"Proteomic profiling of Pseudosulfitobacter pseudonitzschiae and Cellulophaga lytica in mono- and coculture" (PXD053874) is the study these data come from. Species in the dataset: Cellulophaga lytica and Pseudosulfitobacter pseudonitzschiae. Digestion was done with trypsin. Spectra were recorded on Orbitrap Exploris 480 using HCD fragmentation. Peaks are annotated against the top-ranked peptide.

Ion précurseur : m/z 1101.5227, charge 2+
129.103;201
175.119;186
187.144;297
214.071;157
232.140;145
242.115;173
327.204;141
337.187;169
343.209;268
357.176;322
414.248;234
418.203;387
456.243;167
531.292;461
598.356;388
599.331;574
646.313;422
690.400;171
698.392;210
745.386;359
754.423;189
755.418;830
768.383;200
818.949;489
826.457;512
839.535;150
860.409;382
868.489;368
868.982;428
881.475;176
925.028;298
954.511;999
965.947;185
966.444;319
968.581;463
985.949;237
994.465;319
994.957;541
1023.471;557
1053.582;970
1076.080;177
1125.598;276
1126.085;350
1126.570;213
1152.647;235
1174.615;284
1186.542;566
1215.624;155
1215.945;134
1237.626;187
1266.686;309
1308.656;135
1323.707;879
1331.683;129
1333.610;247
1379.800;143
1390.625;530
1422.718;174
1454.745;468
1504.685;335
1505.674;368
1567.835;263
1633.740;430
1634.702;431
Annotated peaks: y10 1186.542, y9 1023.471, y12 1390.625, y5 531.292, y14 1633.740, y6 646.313, y4 418.203, y8 860.409, y7 745.386, y13 1504.685, int(IEN) 357.176, y17^2+ isotope 966.444, y18^2+ 994.465, a2 187.144, y11 1333.610, y18-NH3^2+ 985.949, y1 175.119, y17^2+ 965.947, int(GPS) 242.115, b5 456.243, y2 232.140
Best candidate: TIGPSIENGFYYDVDLGEGR
Probability: 0.99
Calculated mass: 2201.0277 Da
Error: +1.4 ppm
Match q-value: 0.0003
Measured neutral mass: 2201.031 Da